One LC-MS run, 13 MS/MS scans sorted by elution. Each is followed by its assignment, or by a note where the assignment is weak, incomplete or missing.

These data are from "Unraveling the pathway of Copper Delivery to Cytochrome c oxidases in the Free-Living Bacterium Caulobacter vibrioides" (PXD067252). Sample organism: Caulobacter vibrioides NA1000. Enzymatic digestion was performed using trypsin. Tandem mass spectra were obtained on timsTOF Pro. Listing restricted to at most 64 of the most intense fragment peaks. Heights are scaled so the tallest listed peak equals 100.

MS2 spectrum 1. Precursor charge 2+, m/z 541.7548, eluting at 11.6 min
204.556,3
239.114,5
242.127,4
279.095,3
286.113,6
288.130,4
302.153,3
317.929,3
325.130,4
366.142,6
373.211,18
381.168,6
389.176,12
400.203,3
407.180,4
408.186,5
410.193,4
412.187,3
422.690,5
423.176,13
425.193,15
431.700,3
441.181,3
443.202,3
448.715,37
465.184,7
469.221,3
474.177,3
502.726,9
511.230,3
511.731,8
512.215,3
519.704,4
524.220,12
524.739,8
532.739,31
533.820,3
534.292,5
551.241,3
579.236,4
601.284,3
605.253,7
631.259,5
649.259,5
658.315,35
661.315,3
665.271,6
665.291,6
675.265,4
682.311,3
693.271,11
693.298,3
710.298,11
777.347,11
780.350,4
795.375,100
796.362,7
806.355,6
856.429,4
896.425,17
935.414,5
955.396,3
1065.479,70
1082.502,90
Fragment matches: {"y_3 +PEK": 373.211, "y_5 +NN": 601.284, "y_6 +G": 658.315, "y_7 +H": 795.375, "y_8 +T": 896.425, "y_8 2+": 448.715, "b_2 +WT": 288.130, "b_3 +H": 425.193, "b_6 +GNN": 710.298, "b_3-H2O": 407.180, "b_5-NH3": 579.236, "b_6-NH3": 693.271, "prec-H2O 2+": 532.739, "prec": 1082.502, "int(TH)": 239.114, "int(GNN)": 286.113, "int(HGNN)": 423.176}
Candidate peptides:
  WTHGNNPEK | near certain
Chemical formula: C47H67N15O15; Cleavages seen: 5 of 8; Taxon: Caulobacter vibrioides; Residues the ladder does not order: P7-K9

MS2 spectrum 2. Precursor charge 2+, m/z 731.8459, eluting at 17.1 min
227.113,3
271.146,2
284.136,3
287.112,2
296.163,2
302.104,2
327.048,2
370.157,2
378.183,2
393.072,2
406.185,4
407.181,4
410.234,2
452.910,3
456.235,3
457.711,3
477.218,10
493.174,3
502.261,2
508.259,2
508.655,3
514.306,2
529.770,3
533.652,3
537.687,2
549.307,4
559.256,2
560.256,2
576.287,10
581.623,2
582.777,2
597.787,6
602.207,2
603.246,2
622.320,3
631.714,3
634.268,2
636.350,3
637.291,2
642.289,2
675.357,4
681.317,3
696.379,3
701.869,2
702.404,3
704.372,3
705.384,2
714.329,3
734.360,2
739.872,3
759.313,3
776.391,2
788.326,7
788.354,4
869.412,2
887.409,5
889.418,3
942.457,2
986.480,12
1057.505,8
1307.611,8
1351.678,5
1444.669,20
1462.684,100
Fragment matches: {"y_2 +AH": 227.113, "y_3 +G": 284.136, "y_8": 788.326, "y_9 +V": 887.409, "y_10 +V": 986.480, "y_11 +A": 1057.505, "y_12 2+ +H": 597.787, "b_4": 406.185, "b_5 +A": 477.218, "b_6 +V": 576.287, "b_7 +V": 675.357, "b_8 +T": 776.391, "b_14": 1307.611, "b_6-NH3": 559.256, "prec": 1462.684}
Candidate peptides:
  GPNHAVVTAC(cam)ATGAH | near certain
Chemical formula: C60H95N21O20S; Cleavages seen: 9 of 14; Taxon: Caulobacter vibrioides; Residues the ladder does not order: G1-N3, A9-T12

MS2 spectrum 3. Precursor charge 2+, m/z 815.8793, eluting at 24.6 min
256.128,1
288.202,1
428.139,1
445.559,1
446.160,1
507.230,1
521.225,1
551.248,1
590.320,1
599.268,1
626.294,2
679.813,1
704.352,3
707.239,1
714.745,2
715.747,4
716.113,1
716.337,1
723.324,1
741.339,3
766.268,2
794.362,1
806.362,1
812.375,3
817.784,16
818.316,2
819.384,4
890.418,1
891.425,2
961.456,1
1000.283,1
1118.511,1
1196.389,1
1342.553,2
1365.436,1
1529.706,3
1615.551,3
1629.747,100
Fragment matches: {"y_8": 704.352, "y_9 +N(deam)": 819.384, "y_10 +A": 890.418, "y_11 +A": 961.456, "y_17": 1529.706, "b_3 +TPG": 256.128, "b_6 +LDD": 599.268, "b_8 +AA": 741.339, "b_9 +A": 812.375, "y_15-NH3 2+": 679.813, "b_8-H2O": 723.324, "b_9-H2O": 794.362}
Candidate peptides:
  TPGLDDAAAN(deam)GGSVDAAK | near certain
Chemical formula: C66H107N19O29; Cleavages seen: 7 of 17; Taxon: Caulobacter vibrioides; Residues the ladder does not order: P2-G3, L4-D6, G11-K18

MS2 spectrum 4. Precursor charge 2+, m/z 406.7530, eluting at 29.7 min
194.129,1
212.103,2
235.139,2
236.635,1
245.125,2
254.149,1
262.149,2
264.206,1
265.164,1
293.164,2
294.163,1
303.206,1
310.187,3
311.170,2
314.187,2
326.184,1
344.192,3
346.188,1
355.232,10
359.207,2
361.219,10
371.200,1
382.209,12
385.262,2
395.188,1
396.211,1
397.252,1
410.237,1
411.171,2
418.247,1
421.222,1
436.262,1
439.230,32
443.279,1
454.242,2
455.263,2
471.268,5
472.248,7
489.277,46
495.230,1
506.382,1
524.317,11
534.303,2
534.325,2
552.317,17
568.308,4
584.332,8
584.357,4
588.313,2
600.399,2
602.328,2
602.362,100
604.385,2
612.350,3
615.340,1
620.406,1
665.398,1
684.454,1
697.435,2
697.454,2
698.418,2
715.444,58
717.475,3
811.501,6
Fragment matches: {"y_2 +SR": 262.149, "y_3 +V": 361.219, "y_4 +Q": 489.277, "y_5 +I": 602.362, "y_6 +L": 715.444, "y_2-NH3": 245.125, "y_3-NH3": 344.192, "y_4-H2O": 471.268, "y_4-NH3": 472.248, "y_5-H2O": 584.357, "y_6-H2O": 697.435, "y_6-NH3": 698.418, "b_5-NH3": 534.325, "int(LIQ)": 355.232}
Candidate peptides:
  PLIQVSR | near certain
Chemical formula: C36H65N11O10; Cleavages seen: 5 of 6; Taxon: Caulobacter vibrioides; Residues the ladder does not order: S6-R7

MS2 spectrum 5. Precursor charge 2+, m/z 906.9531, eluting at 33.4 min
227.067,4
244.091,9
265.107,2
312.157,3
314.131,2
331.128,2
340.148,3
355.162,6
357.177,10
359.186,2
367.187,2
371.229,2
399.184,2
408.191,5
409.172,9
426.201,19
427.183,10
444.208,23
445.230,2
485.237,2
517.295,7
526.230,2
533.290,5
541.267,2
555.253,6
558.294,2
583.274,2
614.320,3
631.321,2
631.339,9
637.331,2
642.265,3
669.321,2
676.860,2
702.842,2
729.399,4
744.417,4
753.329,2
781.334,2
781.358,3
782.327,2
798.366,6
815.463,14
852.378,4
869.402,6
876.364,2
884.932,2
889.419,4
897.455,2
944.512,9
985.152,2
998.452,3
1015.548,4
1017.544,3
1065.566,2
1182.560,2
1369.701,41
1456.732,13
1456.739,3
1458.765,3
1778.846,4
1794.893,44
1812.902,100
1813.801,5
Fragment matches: {"y_4": 517.295, "y_5 +N": 631.339, "y_6 +L": 744.417, "y_7 +A": 815.463, "y_8 +E": 944.512, "y_9 +A": 1015.548, "y_12 +PQQ(deam)": 1369.701, "y_13 +S": 1456.732, "b_2 +QD": 244.091, "b_3 +I": 357.177, "b_4 +S": 444.208, "b_5 +P": 541.267, "b_6 +Q": 669.321, "b_7 +Q(deam)": 798.366, "b_8 +A": 869.402, "b_9 +E": 998.452, "b_11 +AL": 1182.560, "y_3-NH3": 371.229, "y_5-NH3": 614.320, "b_2-NH3": 227.067, "b_3-NH3": 340.148, "b_4-H2O": 426.201, "b_4-NH3": 427.183, "b_7-NH3": 781.334, "b_8-NH3": 852.378, "prec": 1812.902, "int(PQQ(deam))": 355.162, "int(LNEQ)": 485.237}
Candidate peptides:
  QDISPQQ(deam)AEALNEQLK | very likely
  QDISPQ(deam)QAEALNEQLK | long shot
Same sequence; the site is what is uncertain.
Chemical formula: C76H125N21O30; Cleavages seen: 11 of 15; Taxon: Caulobacter vibrioides; Residues the ladder does not order: Q1-D2, E13-K16

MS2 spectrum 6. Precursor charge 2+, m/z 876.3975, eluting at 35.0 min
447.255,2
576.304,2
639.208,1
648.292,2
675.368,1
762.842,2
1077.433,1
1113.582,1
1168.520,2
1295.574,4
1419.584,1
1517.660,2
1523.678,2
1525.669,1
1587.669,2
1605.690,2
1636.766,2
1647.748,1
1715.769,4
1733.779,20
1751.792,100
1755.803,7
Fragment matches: {"b_14": 1605.690, "b_14-H2O": 1587.669, "prec": 1751.792}
Candidate peptides:
  VDEATGELMFFN(deam)YSK | toss-up
  VDEATGELMFFNYSK selected as M+1 | long shot
A deamidated peptide is hard to tell from a heavier isotope of the unmodified one.

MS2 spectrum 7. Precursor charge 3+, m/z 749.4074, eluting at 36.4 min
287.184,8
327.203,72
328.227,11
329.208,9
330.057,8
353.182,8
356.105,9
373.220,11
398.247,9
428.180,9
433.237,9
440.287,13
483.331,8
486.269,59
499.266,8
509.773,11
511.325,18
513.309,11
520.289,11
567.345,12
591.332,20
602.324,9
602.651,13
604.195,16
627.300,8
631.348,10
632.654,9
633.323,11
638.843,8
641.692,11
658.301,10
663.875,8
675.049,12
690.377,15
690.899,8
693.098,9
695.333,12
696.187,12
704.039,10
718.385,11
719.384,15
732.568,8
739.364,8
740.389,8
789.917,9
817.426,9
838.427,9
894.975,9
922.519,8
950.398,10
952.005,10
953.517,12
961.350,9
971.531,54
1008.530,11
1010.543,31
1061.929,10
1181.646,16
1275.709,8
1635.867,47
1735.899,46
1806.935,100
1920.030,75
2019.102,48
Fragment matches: {"y_5": 631.348, "y_6 +S": 718.385, "y_9 +PGV": 971.531, "y_9 2+": 486.269, "y_11 +PL": 1181.646, "y_11 2+": 591.332, "y_13 2+ +PT": 690.377, "y_17": 1735.899, "y_18 +A": 1806.935, "y_19 +I": 1920.030, "y_20 +V": 2019.102, "b_3 +NIV": 327.203, "b_4 +I": 440.287, "b_5 +A": 511.325, "b_13": 1275.709, "y_9-H2O": 953.517, "y_15-NH3 2+": 789.917, "y_18-H2O 2+": 894.975, "y_19-NH3 2+": 952.005, "a_5": 483.331}
Candidate peptides:
  NIVIAT(-h2o)GSEPTPLPGVSVDNKR | long shot
  NIVIATGS(-h2o)EPTPLPGVSVDNKR | long shot
  NIVIATGSE(-h2o)PTPLPGVSVDNKR | long shot
Same sequence; the site is what is uncertain.

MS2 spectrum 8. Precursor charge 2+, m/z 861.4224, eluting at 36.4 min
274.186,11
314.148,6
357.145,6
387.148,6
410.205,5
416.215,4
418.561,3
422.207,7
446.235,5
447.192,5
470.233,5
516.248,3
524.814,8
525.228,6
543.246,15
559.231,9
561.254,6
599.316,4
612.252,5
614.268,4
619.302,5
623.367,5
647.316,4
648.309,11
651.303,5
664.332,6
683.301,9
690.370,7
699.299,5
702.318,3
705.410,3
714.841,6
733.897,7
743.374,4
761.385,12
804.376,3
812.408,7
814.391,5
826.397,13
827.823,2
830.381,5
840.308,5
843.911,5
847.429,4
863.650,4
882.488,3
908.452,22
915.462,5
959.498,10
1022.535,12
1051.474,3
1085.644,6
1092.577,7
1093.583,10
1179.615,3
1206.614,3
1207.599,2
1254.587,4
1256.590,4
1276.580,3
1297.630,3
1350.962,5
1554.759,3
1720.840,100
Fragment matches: {"y_2 +VR": 274.186, "y_4 +GD": 446.235, "y_5 +N(deam)": 561.254, "y_7 +LS": 761.385, "y_8 +F": 908.452, "y_10 +AL": 1092.577, "y_11 +S": 1179.615, "b_6": 543.246, "b_9 +SAL": 814.391, "b_13": 1276.580, "y_7-H2O": 743.374, "b_5-H2O": 410.205, "b_6-H2O": 525.228, "b_7-H2O": 612.252, "b_8-H2O": 683.301}
Candidate peptides:
  APTSADSALFLSN(deam)GDVR | very likely
Chemical formula: C73H116N20O28; Cleavages seen: 7 of 16; Taxon: Caulobacter vibrioides; Residues the ladder does not order: A1-D6, A8-L9, L11-S12, G14-D15, V16-R17

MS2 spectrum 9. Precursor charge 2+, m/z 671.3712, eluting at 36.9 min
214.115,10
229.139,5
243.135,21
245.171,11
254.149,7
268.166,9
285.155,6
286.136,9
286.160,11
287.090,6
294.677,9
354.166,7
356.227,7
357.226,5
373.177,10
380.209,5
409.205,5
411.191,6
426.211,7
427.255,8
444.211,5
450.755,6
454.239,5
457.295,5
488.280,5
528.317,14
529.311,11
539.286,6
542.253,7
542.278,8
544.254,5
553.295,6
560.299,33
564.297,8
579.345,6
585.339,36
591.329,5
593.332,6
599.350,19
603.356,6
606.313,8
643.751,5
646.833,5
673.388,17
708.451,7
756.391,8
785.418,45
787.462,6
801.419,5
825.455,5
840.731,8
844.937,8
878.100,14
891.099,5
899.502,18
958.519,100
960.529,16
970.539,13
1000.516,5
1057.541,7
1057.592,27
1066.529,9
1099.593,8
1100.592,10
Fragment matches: {"y_6": 560.299, "y_7 +L": 673.388, "y_10 +N(deam)GL": 958.519, "y_11 +V": 1057.592, "y_13 2+ +GA": 593.332, "b_3 +GVG": 214.115, "b_4 +A": 285.155, "y_4-H2O": 356.227}
Candidate peptides:
  GVGAVN(deam)GLLGEAVGK | likely

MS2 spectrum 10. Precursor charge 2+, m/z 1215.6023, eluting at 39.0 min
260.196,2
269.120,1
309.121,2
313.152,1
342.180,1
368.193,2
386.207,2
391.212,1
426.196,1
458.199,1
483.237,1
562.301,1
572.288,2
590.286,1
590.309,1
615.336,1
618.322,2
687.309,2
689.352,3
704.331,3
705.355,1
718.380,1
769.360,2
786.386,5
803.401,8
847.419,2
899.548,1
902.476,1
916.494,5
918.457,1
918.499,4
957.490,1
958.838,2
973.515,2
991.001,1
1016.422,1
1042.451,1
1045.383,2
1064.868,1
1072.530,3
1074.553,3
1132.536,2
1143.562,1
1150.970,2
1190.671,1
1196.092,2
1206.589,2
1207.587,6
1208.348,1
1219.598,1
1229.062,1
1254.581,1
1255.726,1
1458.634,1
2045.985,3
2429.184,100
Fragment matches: {"y_2 +LK": 260.196, "y_6": 718.380, "y_7 +Q(deam)": 847.419, "y_8 +A": 918.457, "y_20 2+": 1072.530, "b_4": 386.207, "b_6 +GF": 590.286, "b_7 +N": 704.331, "b_8 +V": 803.401, "b_9 +I": 916.494, "b_10 +G": 973.515, "b_11 +T": 1074.553, "b_3-H2O": 269.120, "b_4-H2O": 368.193, "b_5-NH3": 426.196, "b_6-H2O": 572.288, "b_7-NH3": 687.309, "b_8-NH3": 786.386, "a_6": 562.301, "prec-H2O 2+": 1206.589}
Candidate peptides:
  NATVGFNVIGTTSSYAQ(deam)DTNQLK | toss-up
  NATVGFNVIGTTSSYAQDTNQLK selected as M+1 | long shot
  NATVGFNVIGTTSSYAQDTN(deam)QLK | long shot
  NATVGFNVIGTTSSYAQDTNQ(deam)LK | long shot

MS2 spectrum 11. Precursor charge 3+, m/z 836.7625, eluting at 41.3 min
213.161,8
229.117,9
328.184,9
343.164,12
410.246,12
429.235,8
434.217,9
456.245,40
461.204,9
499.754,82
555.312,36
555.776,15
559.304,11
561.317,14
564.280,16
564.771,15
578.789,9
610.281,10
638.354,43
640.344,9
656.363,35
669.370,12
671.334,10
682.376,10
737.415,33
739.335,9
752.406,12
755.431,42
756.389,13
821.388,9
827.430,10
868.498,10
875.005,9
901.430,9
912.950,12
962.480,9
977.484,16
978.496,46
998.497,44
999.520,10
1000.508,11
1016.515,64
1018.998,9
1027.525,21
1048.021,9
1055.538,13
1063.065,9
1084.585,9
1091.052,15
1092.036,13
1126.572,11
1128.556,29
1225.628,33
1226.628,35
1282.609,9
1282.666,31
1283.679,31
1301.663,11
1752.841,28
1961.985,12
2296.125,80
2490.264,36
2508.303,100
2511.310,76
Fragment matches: {"y_4": 561.317, "y_8": 998.497, "y_8 2+": 499.754, "y_9 2+ +E": 564.280, "y_10 +V": 1226.628, "y_18 2+": 977.484, "y_21 2+ +GAV": 1091.052, "y_22 +D": 2296.125, "b_2 +VL": 213.161, "b_3 +D": 328.184, "b_5 +GA": 456.245, "b_6 +V": 555.312, "b_7 +T": 656.363, "b_8 +V": 755.431, "b_9 +L": 868.498, "b_13": 1225.628, "b_14 +G": 1282.666, "b_7-H2O": 638.354, "b_8-H2O": 737.415, "int(LD)": 229.117, "int(DGAV)": 343.164, "int(TVLD)": 429.235, "b_14 iso1": 1283.679}
Candidate peptides:
  VLDGAVTVLDGNAGVEPQT(-h2o)ETVWR | likely
  VLDGAVTVLDGNAGVEPQTE(-h2o)TVWR | long shot
Same sequence; the site is what is uncertain.
Taxon: Caulobacter vibrioides

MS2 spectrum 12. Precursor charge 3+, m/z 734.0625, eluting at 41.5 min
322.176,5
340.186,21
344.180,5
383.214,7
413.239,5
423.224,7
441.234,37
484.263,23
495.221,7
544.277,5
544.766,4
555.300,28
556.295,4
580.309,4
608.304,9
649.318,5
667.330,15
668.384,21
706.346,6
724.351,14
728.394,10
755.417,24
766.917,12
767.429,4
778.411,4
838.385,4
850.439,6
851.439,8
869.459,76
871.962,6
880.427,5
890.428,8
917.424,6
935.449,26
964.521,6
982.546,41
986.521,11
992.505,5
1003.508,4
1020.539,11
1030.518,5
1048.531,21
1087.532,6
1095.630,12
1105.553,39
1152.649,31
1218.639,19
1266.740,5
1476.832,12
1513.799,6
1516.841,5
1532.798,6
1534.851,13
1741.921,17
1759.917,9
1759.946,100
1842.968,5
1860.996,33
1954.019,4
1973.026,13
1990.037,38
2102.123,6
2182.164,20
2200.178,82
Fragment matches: {"y_3 +HAR": 383.214, "y_4 +T": 484.263, "y_5 +A": 555.300, "y_6 +L": 668.384, "y_7 +S": 755.417, "y_8 +N": 869.459, "y_9 +I": 982.546, "y_10 +L": 1095.630, "y_11 +G": 1152.649, "y_14 +PNI": 1476.832, "y_15 2+ +G": 767.429, "y_17 +PE": 1759.946, "y_18 +T": 1860.996, "y_19 +E": 1990.037, "b_3 +PIE": 340.186, "b_4 +T": 441.234, "b_6 +PE": 667.330, "b_7 +G": 724.351, "b_9 +PN": 935.449, "b_10 +I": 1048.531, "b_11 +G": 1105.553, "b_12 +L": 1218.639, "b_15 +INS": 1532.798, "y_17-H2O": 1741.921, "y_17-NH3 2+": 871.962, "y_18-H2O": 1842.968, "y_19-NH3": 1973.026, "y_19-H2O 2+": 986.521, "b_3-H2O": 322.176, "b_4-H2O": 423.224, "b_6-H2O": 649.318, "b_7-H2O": 706.346, "b_10-H2O": 1030.518, "a_4": 413.239, "a_10": 1020.539, "prec-NH3 3+": 728.394, "prec": 2200.178, "int(IET)": 344.180, "int(PEGPN)": 495.221, "int(PEGPNI)": 608.304}
Candidate peptides:
  PIETPEGPNIGLINSLATHAR | near certain
Chemical formula: C96H158N28O31; Cleavages seen: 15 of 20; Taxon: Caulobacter vibrioides; Residues the ladder does not order: P1-I2, P5-E6, P8-N9, H19-R21

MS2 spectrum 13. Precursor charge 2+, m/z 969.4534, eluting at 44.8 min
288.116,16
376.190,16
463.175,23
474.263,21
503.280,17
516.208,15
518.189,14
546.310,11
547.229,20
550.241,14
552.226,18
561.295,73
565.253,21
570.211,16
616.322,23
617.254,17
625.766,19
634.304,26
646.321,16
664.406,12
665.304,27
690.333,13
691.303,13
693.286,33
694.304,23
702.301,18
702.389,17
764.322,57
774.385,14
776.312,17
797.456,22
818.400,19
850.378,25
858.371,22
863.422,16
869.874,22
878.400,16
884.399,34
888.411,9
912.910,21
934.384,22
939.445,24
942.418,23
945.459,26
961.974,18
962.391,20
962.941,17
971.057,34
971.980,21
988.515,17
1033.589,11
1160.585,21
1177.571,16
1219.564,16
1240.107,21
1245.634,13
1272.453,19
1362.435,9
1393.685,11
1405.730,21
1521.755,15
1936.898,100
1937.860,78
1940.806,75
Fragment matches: {"y_5": 561.295, "y_6 +Q(deam)": 690.333, "y_7 +Q": 818.400, "y_11": 1245.634, "y_13 +EF": 1521.755, "b_6": 693.286, "b_7 +A": 764.322, "a_6": 665.304}
Candidate peptides:
  MVDAEFAGIWQQ(deam)VEADK | toss-up